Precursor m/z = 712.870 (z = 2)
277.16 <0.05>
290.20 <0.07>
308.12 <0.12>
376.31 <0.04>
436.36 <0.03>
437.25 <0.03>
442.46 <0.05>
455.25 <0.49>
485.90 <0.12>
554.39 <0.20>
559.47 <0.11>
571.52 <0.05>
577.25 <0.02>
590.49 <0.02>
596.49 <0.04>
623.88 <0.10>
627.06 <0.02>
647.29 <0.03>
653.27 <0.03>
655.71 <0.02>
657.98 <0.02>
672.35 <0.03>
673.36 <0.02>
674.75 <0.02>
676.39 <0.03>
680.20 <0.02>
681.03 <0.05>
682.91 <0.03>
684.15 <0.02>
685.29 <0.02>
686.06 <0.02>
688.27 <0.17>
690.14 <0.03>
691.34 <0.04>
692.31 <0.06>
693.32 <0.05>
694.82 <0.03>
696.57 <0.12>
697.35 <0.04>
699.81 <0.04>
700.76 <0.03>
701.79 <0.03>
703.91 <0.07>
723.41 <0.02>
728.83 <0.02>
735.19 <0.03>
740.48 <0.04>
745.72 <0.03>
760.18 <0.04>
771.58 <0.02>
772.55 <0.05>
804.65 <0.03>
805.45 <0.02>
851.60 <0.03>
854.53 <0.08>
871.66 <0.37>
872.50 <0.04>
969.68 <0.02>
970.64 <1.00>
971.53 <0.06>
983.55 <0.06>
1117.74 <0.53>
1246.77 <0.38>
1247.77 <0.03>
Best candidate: (tmt)-LVEGGSVVFEC(cam) [99%]
Formula: C60[13C]4H102N13[15N]O20S
Calculated mass: 1423.7220 Da
Share of listed intensity explained: 65%
Protein match: Titin (Ttn, A2ASS6)
Location: 1095-1105
Measured neutral mass: 1423.725 Da
Order not shown by the fragments: L1-V2
Peak assignments: 308.12 y2, 455.25 y3, 554.39 y4, 740.48 y6, 854.53 y8, 983.55 y9, 442.46 b2, 571.52 b3, 772.55 b6, 871.66 b7, 970.64 b8, 1117.74 b9, 1246.77 b10, 290.20 y2-H2O, 872.50 b7 M+1, 971.53 b8 M+1, 1247.77 b10 M+1

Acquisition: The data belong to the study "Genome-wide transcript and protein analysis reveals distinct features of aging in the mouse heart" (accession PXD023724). Species of origin: Mus musculus. Cross-sectional aging study of hearts from genetically diverse Diversity Outbred mice at 6, 12 and 18 months of age, combining transcriptome and TMT proteome data to find age-related changes and genetic loci modulating them. Ten mice of mixed age and sex were labelled per TMT 10-plex batch, and each batch was fractionated. Recorded for this sample: strain: Diversity Outbred; material: heart; mixed in run: 10 mice of ages 6, 12 and 18 months, both sexes. Protease: trypsin. The peptide ions were fragmented by CID; the mass spectrometer was Orbitrap Fusion. Expect fragment mass errors of up to 0.5 m/z.